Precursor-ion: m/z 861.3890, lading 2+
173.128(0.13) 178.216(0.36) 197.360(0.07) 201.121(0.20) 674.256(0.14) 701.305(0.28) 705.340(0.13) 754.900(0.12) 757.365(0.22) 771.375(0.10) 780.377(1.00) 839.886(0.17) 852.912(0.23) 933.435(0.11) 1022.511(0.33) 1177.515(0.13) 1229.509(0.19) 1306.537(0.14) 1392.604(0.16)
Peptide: SLSGAEDELDGFYYR (0.90)
Mods: none | Precursor error: +3.1 ppm | Matched intensity: 20% | Bonds covered: 5 of 14 | Precursor neutral mass: 1720.763 Da | Cleavage: one end was not made by the enzyme
Annotated peaks: 201.121: b2; 1306.537: y10; 705.340: y5; 173.128: a2; 1177.515: y9; 933.435: y7

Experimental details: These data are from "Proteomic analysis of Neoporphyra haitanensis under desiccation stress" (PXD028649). Taxon: Pyropia haitanensis. Experimental condition: material: thalli; treatment: hydrated (control). Digestion protease: trypsin. Precursors were fragmented using HCD; instrument: Orbitrap Fusion Lumos.